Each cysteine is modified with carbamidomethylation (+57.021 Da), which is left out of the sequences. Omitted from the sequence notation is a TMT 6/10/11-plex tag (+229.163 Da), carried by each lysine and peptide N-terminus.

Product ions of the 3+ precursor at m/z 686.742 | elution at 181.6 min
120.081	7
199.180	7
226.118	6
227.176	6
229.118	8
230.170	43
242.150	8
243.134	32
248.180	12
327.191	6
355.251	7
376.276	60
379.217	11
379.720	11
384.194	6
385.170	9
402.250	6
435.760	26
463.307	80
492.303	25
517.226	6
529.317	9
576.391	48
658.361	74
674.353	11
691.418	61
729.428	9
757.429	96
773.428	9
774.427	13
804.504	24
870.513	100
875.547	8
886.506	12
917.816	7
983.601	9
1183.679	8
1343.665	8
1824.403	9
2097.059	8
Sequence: GELEVLLEAAIDLSK, 99%
Chemical formula: C87[13C]8H162N18[15N]2O29; Bonds covered: 11 of 14; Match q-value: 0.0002; Protein match: Ubiquitin carboxyl-terminal hydrolase 9X (USP9X, Q93008); Order not shown by the fragments: G1-L3, E8-A9
Peaks accounted for: [(199.180, "internal LL-CO"), (227.176, "internal LL"), (229.118, "internal EV"), (230.170, "cleaved tag"), (243.134, "internal EL"), (376.276, "y1+"), (463.307, "y2+"), (529.317, "b3+"), (576.391, "y3+"), (658.361, "b4+"), (691.418, "y4+"), (757.429, "b5+"), (804.504, "y5+"), (870.513, "b6+"), (875.547, "y6+"), (983.601, "b7+"), (1183.679, "b9+")]

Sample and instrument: The specimen is from Homo sapiens. The protease here was trypsin. MS instrument: Q Exactive | fragmentation: HCD.